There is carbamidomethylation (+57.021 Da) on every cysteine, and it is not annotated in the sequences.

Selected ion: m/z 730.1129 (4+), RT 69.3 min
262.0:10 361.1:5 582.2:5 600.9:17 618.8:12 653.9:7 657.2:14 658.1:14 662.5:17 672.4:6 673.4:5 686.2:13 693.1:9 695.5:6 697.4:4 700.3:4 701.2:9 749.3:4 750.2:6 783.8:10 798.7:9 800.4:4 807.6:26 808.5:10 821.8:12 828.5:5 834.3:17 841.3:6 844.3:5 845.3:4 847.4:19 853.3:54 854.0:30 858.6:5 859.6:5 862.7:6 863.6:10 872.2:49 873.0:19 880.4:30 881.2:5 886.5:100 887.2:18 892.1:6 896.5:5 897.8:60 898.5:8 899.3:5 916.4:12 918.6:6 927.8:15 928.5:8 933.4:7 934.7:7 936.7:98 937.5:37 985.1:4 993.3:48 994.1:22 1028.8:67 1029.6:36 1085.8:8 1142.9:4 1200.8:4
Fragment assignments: b2 at 262.0; b3 at 361.1; y10++ at 600.9; y17+++ at 662.5; y18+++ at 686.2; y12++ at 693.1; b13-H2O++ at 701.2; b7 at 749.3; y13++ at 750.2; y14-H2O++ at 798.7; y14++ at 807.6; y22+++ or a8 at 834.3; b8-H2O at 844.3; y23+++ at 853.3; y7 at 858.6; b16++ at 859.6; y15++ at 872.2; y24+++ at 886.5; b9-NH3 or b17++ at 916.4; b9 at 933.4; y16++ at 936.7; y17++ at 993.3; y18++ at 1028.8; y20++ at 1142.9
ID: FNVGTDDIAIEES(fo)NAIINDGKYHVVR
Reliability: 0.85
Other contenders: anything else 0.15
Modifications: formylation on S13 | Calculated mass: 2916.4254 Da | Error: -1.0 ppm | Backbone bonds with an ion: 13 of 25 | Order taken from the database: F1-N2, G4-D6, A15-I16, I17-D19, G20-R26

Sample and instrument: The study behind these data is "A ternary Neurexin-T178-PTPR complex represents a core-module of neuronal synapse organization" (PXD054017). Organisms in this study: Mus musculus and Rattus norvegicus. Cleaved with trypsin. The method of fragmentation was CID. Fragment tolerance: 0.5 m/z.